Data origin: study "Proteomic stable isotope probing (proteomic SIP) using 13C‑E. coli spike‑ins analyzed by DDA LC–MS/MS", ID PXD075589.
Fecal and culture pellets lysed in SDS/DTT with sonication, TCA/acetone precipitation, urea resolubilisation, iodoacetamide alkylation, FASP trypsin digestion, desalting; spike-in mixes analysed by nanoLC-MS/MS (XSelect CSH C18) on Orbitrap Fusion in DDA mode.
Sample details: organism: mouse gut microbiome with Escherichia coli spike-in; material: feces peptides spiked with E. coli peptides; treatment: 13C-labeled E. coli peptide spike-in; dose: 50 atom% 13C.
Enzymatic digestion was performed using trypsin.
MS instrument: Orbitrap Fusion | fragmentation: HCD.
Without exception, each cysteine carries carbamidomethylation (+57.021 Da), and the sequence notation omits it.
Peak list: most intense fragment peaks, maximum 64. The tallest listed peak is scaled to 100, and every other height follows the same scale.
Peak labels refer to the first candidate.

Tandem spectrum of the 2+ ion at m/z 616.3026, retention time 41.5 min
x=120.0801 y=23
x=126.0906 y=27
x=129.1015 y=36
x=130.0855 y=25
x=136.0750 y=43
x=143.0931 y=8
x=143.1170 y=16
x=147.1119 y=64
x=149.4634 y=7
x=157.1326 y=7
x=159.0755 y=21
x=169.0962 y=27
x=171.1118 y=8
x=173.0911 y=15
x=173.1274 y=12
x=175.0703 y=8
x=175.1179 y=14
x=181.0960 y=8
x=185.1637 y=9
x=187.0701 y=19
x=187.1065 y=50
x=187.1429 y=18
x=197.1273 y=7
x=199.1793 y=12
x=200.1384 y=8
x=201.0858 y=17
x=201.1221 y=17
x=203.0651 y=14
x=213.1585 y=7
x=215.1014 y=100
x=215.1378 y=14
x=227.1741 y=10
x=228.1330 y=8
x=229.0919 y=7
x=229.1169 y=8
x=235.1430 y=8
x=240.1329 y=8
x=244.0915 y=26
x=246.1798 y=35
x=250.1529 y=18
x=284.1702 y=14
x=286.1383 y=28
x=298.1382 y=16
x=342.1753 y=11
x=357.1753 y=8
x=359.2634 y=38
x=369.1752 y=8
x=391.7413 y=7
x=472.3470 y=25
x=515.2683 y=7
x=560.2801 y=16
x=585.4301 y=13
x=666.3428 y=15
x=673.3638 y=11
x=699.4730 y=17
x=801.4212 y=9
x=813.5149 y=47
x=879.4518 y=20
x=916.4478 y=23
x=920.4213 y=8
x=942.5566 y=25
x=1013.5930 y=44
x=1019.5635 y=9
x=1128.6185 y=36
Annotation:
147.1119	y1 +K
284.1702	y2 +H
560.2801	y4 +FE
673.3638	y5 +I
801.4212	y6 +Q
916.4478	y7 +D
515.2683	y8++ +L
203.0651	b2 +DS
129.1015	y1-H2O
130.0855	y1-NH3
298.1382	b3-H2O
175.0703	a2
120.0801	imm(F)
Assignment: DSLDQIFEHK
P(correct): 0.99
Calculated mass: 1230.5881 Da
Precursor mass error: +2.1 ppm
Explained intensity: 21%
Backbone bonds with an ion: 7 of 9
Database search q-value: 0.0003
Residues whose order the peaks leave open: D1-S2, F7-E8